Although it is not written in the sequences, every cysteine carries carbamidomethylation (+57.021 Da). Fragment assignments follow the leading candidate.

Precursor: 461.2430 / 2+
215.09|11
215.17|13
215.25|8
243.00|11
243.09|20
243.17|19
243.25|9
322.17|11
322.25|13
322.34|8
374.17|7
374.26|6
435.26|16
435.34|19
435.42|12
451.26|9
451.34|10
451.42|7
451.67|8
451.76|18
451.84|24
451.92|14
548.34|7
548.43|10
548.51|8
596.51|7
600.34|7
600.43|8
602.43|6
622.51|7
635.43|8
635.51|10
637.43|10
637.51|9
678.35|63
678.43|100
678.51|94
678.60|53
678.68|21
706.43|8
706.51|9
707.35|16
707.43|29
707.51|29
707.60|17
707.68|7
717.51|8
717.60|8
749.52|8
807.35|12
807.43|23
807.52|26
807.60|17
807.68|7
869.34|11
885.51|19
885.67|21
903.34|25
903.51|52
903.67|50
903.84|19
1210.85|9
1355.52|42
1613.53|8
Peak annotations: 322.25 (y2 +FR), 435.34 (y3 +I), 548.43 (y4 +L), 635.51 (y5 +S), 749.52 (y6 +N), 374.17 (b4), 600.43 (b6 +LI)
Best hit: DGNSLIFR
Confidence: 0.85
Other contenders: something unlisted - 0.15
Formula: C40H64N12O13 | Theoretical neutral mass: 920.4716 Da | Mass error: -0.1 ppm | Intensity explained: 6% | Cleavages seen: 5 of 7 | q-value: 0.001 | Source protein: DNA polymerase I (polA, A0AAE2JTK8) | Residues: 9-16 | Stretches of unproven order: D1-G2, F7-R8

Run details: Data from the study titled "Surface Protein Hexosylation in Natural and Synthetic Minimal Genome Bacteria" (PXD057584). Species listed for the study: Mycoplasmoides genitalium G37 and Mycoplasma mycoides subsp. capri str. GM12. The study tests whether the surface protein hexosylation system, which uses hexoses cleaved from exogenous oligosaccharides, is conserved in minimal-genome mycoplasmas, including the synthetic minimal bacterium JCVI-Syn3A. Membrane-enriched proteins were digested and analysed by LC-MS/MS to find hexosylated peptides and sites. Proteolytic enzyme: trypsin. Acquired on LTQ Orbitrap Velos Pro. Fragments were measured at unit resolution, so match them within 0.5 m/z.